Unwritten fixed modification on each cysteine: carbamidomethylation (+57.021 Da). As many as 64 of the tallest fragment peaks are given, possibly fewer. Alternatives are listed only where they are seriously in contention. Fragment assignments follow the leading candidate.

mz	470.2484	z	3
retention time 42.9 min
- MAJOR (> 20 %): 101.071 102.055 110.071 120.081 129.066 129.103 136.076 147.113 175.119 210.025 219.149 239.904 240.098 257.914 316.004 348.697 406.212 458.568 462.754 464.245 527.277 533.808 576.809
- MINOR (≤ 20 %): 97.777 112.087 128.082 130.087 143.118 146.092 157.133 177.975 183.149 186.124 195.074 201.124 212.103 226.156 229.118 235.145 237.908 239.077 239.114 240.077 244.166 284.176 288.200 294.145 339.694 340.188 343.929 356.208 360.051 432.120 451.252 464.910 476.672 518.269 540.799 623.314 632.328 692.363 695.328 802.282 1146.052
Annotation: 175.119 y1, 284.176 y4 2+, 348.697 y5 2+, 406.212 y6 2+, 462.754 y7 2+, 527.277 y8 2+, 576.809 y9 2+, 451.252 y3-NH3, 339.694 y5-H2O 2+, 340.188 y5-NH3 2+, 518.269 y8-H2O 2+, 632.328 y10-NH3 2+, 239.114 b2-H2O, 240.098 b2-NH3, 695.328 b6-H2O, 101.071 a1, 464.245 prec-H2O 3+, 201.124 int(VE-CO), 229.118 int(VE), 102.055 imm. E, 110.071 imm. H, 112.087 imm. R-NH3
Leading candidate: QQVELDEVHRR
ID confidence: 0.99
PTMs: none
Molecular formula: C58H97N21O20
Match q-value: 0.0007
Taxon: Mus musculus
Precursor neutral mass: 1407.723 Da
Order taken from the database: V8-R10

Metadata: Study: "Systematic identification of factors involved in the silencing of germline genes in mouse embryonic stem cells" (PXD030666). Sample from Mus musculus. Sample conditions: material: embryonic stem cells; genotype: Usp7 knockout; treatment: anti-USP7 immunoprecipitation; extract: USP7 immunoprecipitate. The protease here was trypsin. Acquisition was done on Q Exactive Plus.